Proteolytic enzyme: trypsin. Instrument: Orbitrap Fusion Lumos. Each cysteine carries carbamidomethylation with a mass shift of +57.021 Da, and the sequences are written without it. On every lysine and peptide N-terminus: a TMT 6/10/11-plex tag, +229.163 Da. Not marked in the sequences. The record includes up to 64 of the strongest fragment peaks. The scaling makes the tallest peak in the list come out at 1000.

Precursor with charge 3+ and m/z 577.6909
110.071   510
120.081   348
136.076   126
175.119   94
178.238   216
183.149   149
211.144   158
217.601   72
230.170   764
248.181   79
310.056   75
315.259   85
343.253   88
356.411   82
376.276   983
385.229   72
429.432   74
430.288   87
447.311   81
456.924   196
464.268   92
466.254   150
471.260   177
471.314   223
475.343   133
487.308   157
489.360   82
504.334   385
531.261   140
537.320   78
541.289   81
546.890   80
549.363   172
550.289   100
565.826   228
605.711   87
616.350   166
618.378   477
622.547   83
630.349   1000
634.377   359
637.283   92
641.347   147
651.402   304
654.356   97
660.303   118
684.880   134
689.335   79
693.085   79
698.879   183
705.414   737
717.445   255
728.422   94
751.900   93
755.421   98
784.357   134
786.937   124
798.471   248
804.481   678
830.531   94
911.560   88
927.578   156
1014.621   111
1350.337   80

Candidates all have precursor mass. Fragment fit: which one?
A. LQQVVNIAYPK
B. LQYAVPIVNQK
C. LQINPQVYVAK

(B)

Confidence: 99%
What each peak is: y1 = 376.276; y2 = 504.334; y3 = 618.378; y4 = 717.445; y5 = 830.531; y6 = 927.578; b1 = 343.253; b2 = 471.314; b3 = 634.377; b4 = 705.414; b5 = 804.481; b7 = 1014.621; y2-NH3 = 487.308; a1 = 315.259; imm Y = 136.076; tag ion = 230.170